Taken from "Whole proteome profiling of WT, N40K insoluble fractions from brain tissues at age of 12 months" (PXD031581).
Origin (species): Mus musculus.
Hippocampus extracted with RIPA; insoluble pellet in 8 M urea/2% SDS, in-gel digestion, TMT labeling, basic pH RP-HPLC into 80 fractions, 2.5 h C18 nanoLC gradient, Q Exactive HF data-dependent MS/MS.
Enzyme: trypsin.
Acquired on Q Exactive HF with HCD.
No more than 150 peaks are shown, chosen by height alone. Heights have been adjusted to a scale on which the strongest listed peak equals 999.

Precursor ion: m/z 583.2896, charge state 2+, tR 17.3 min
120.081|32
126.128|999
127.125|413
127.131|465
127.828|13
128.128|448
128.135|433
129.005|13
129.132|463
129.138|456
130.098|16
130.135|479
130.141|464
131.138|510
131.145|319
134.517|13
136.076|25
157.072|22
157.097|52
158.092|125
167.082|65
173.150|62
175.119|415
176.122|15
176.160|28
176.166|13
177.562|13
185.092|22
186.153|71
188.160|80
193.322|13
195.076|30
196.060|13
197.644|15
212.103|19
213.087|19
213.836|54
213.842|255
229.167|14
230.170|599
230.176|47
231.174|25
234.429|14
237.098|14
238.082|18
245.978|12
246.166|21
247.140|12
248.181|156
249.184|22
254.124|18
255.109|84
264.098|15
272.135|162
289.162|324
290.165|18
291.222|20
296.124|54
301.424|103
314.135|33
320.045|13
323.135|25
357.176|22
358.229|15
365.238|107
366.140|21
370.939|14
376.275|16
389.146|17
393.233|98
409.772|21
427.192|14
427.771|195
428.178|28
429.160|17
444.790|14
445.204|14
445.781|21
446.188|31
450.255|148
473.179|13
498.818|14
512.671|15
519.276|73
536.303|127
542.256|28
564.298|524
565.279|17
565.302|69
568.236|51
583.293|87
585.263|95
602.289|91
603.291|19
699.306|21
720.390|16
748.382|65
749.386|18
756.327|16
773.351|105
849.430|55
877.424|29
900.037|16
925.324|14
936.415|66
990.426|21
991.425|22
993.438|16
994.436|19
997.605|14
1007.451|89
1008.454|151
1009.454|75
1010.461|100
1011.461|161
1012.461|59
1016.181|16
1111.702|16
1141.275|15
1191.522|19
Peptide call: (tmt)-YGNPSENR (confidence 90%)
Calculated monoisotopic mass: 1164.5726 Da
Mass error: -6.9 ppm
Intensity explained: 76%
Backbone bonds with an ion: 6 of 7
Protein: Angiomotin (Amot, Q8VHG2)
Residues: 25-32
Organism: Mus musculus
Observed mass: 1164.565 Da
Order taken from the database: P4-S5
Peak annotations: 126.128 is reporter ion, 127.125 is reporter ion, 127.131 is reporter ion, 128.128 is reporter ion, 128.135 is reporter ion, 129.132 is reporter ion, 129.138 is reporter ion, 130.135 is reporter ion, 130.141 is reporter ion, 131.138 is reporter ion, 131.145 is reporter ion, 136.076 is immonium Y, 157.097 is int(PS-28), 158.092 is y1-17, 167.082 is int(PS-18), 175.119 is y1, 176.122 is y1 M+1, 185.092 is int(PS), 212.103 is int(NP), 230.170 is whole tag, 231.174 is whole tag M+1, 272.135 is y2-17, 289.162 is y2, 290.165 is y2 M+1, 296.124 is int(PSE-18), 314.135 is int(PSE), 365.238 is a1, 393.233 is b1, 428.178 is int(NPSE), 450.255 is b2, 536.303 is a3, 564.298 is b3, 565.302 is b3 M+1, 583.293 is prec(2+), 585.263 is y5-17, 602.289 is y5, 603.291 is y5 M+1, 699.306 is y6-17, 720.390 is a5, 748.382 is b5, 749.386 is b5 M+1, 756.327 is y7-17, 773.351 is y7, 849.430 is a6, 877.424 is b6